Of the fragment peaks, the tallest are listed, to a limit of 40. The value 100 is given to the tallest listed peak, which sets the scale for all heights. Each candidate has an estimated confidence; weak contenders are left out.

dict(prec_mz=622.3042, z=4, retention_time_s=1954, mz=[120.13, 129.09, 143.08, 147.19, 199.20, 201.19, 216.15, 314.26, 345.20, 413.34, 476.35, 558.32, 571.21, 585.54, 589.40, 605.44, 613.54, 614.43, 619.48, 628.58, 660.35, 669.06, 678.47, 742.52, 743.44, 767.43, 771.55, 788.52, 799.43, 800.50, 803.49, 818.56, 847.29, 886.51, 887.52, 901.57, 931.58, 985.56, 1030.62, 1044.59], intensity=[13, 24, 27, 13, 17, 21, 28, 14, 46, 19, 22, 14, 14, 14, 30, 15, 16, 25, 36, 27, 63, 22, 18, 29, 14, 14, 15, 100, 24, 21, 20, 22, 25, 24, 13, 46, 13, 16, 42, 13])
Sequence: KEGQHVTGSPFSVM(+15.99)VSGPGPADASK, 0.90
Elemental formula: C106H168N30O37S | Theoretical neutral mass: 2485.1907 Da | Precursor mass error: -1.2 ppm | Matched intensity: 29% | Backbone bonds with an ion: 6 of 24 | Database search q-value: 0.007 | Source protein: Calponin-homology (CH) domain-containing protein (A0A913WYH0) | Neutral mass: 2485.188 Da | Stretches of unproven order: K1-S12, V13-M14, P18-S24
Ions assigned: y1 147.19; y8 742.52; y9 799.43; y10 886.51; y11 985.56; b12(2+) 628.58; y1-H2O 129.09; y2-H2O 216.15; b12-H2O(2+) 619.48; b13-H2O(2+) 669.06; immonium F 120.13; y8 isotope 743.44; y10 isotope 887.52

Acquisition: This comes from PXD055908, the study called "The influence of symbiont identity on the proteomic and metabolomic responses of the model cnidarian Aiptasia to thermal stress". Species of origin: Exaiptasia diaphana. Host fraction separated from symbionts by centrifugation, freeze-dried; proteins from metabolite-extraction pellet by filter-aided prep (SDC, reduction, alkylation, trypsin), C18 desalting; nanoLC C18 gradient, Orbitrap Fusion Lumos DDA top-20 HCD, ion-trap MS2. Cleavage enzyme: trypsin. Instrument: Orbitrap Fusion Lumos (fragmentation by HCD). Low-resolution MS/MS; allow 0.5 m/z on fragment masses.